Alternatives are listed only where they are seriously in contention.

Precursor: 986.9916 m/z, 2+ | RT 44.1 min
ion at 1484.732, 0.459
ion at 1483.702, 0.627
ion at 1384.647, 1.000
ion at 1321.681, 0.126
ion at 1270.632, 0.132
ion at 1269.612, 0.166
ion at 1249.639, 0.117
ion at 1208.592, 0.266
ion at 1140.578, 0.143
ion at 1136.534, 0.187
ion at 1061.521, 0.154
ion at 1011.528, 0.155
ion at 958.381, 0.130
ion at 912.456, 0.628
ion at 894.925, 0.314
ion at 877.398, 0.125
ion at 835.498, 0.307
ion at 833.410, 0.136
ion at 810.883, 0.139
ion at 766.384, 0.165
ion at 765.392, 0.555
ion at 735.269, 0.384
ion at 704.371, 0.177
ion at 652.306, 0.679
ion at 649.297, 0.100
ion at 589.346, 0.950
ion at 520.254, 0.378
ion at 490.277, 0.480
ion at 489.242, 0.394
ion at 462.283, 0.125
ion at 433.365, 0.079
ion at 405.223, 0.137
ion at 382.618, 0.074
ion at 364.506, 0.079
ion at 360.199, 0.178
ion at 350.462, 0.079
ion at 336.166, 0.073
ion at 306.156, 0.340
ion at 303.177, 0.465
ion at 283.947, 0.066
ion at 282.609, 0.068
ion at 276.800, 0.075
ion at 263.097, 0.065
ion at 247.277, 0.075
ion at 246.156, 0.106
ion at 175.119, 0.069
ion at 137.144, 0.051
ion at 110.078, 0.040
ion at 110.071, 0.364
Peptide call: LAPAHVDEQ[Deamidated]VFLYENAR
Confidence: 0.99
Mods: deamidation on Q9
Molecular formula: C89H133N23O28
Precursor error: -0.2 ppm
Cleavages seen: 14 of 16
Taxon: Homo sapiens
Measured neutral mass: 1971.969 Da
Stretches of unproven order: L1-A2, P3-A4
Peak identities: 175.119 [y1], 246.156 [y2], 360.199 [y3], 489.242 [y4], 652.306 [y5], 765.392 [y6], 912.456 [y7], 1011.528 [y8], 1140.578 [y9], 1269.612 [y10], 1384.647 [y11], 1483.702 [y12], 810.883 [y13²⁺], 894.925 [y15²⁺], 490.277 [b5], 589.346 [b6], 704.371 [b7], 833.410 [b8], 1061.521 [b10], 1208.592 [b11], 1321.681 [b12], 1484.732 [b13], 462.283 [a5], 306.156 [int. PAH], 405.223 [int. PAHV], 520.254 [int. PAHVD], 649.297 [int. PAHVDE], 110.071 [imm. H]

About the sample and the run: The sample material stems from Homo sapiens. Cleaved with trypsin. The technique used to fragment the peptides was HCD.